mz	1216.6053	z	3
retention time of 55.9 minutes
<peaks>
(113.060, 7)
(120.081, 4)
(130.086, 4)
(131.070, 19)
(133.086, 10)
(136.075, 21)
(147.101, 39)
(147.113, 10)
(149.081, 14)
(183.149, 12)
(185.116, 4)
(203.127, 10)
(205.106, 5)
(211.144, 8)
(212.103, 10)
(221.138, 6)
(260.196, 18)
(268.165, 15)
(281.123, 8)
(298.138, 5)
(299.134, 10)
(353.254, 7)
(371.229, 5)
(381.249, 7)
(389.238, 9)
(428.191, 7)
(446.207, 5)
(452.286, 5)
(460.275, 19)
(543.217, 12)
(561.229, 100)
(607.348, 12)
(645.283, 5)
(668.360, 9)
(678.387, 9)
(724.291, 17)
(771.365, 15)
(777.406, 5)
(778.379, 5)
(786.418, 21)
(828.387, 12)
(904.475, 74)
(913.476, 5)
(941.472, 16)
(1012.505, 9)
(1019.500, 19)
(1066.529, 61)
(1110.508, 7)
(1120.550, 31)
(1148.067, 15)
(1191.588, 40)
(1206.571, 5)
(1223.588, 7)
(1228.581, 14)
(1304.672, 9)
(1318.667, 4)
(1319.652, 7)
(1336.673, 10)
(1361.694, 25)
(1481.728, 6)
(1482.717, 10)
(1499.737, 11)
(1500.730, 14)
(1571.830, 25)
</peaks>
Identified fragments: y1 +K (147.113) | y2 +L (260.196) | y3 +E (389.238) | y4 +A (460.275) | y5 +F (607.348) | y6 +A (678.387) | y8 +PE (904.475) | y9 +D (1019.500) | y10 +T (1120.550) | y11 +A (1191.588) | y12 +L (1304.672) | y13 +G (1361.694) | y15 +PL (1571.830) | y15²⁺ (786.418) | y21²⁺ (1066.529) | y22²⁺ +Y (1148.067) | y25²⁺ +DLL (1318.667) | y1-NH3 (130.086) | y3-H2O (371.229) | y15-H2O²⁺ (777.406) | b9-H2O (778.379) | int PL-CO (183.149) | int PL (211.144) | int PGG (212.103) | int GPL (268.165) | int PEA (298.138) | int PGGS (299.134) | int PLGL (381.249) | int PLGLA (452.286) | int PGGSFD (561.229) | int PEAFAE (645.283) | Imm-F (120.081) | Imm-Y (136.075)
Potential peptides:
- VAGDGPLGESEDLLYPGGSFDPLGLATDPEAFAELK: good, 90%
Modified residues: none; Monoisotopic mass: 3646.7567 Da; Intensity explained: 66%; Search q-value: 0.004; Source protein: Chlorophyll a-b binding protein, chloroplastic (AXX17_At2g30970, A0A178VW93); Taxon: Arabidopsis thaliana; Neutral mass: 3646.794 Da

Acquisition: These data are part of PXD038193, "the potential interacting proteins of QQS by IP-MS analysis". The analysed material came from Arabidopsis thaliana. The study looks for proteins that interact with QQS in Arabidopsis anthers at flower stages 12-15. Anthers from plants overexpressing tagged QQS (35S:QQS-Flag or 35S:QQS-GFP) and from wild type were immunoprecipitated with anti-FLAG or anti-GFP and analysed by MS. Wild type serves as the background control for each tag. The sample: material: anthers; time: flower stage 12-15; genotype: QQS overexpression (35S:QQS-Flag); extract: anti-FLAG immunoprecipitation. Peptides were produced with trypsin as the protease. Fragmentation: HCD; instrument: LTQ.